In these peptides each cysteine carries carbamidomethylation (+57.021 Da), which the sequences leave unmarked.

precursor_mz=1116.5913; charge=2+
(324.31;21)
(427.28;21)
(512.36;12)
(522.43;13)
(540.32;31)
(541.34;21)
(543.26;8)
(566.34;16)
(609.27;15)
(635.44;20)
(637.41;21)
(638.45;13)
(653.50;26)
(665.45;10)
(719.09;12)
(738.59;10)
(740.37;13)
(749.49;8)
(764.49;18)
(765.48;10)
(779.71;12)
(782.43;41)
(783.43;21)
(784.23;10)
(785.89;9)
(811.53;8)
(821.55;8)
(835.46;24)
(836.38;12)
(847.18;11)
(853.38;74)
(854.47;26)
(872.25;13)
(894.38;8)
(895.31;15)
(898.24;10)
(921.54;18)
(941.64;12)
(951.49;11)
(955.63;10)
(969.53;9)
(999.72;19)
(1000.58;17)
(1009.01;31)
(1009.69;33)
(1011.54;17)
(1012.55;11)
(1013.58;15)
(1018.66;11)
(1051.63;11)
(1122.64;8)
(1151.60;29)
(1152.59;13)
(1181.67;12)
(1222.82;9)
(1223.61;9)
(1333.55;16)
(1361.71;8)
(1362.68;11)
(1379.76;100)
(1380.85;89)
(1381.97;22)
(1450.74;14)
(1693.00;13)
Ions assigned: [(427.28, "b4"), (512.36, "a5"), (540.32, "b5"), (635.44, "b6-18"), (653.50, "b6"), (764.49, "b7-18"), (765.48, "b7-18+i"), (782.43, "b7"), (783.43, "b7+i"), (811.53, "y8"), (835.46, "b8-18"), (836.38, "b8-18+i"), (847.18, "y17^2"), (853.38, "b8"), (854.47, "b8+i"), (1009.01, "y20^2"), (1011.54, "y10"), (1012.55, "y10+i"), (1051.63, "b10"), (1181.67, "y12"), (1361.71, "y14-18"), (1379.76, "y14"), (1380.85, "y14+i"), (1450.74, "y15"), (1693.00, "y17")]
Proposed peptide: DTPILLEAPTGLAEGSSLHTPL [0.90]
Molecular formula: C99H162N24O34; Error: -0.2 ppm; Share of listed intensity explained: 55%; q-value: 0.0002; Species: Homo sapiens; Order not fixed by the main ion series: D1-T2, P3-I4, P9-T10, G11-L12, A13-E14, G15-L22

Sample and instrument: The sample was obtained from Homo sapiens. Recorded for this sample: strain: HEK293 Flp-In T-REx; material: centrosome-nucleus complexes; extract: streptavidin pull-down (BioID). Digest: trypsin. Fragmentation by CID; spectra measured on Orbitrap Fusion. The fragment scans are low resolution (about ±0.5 m/z).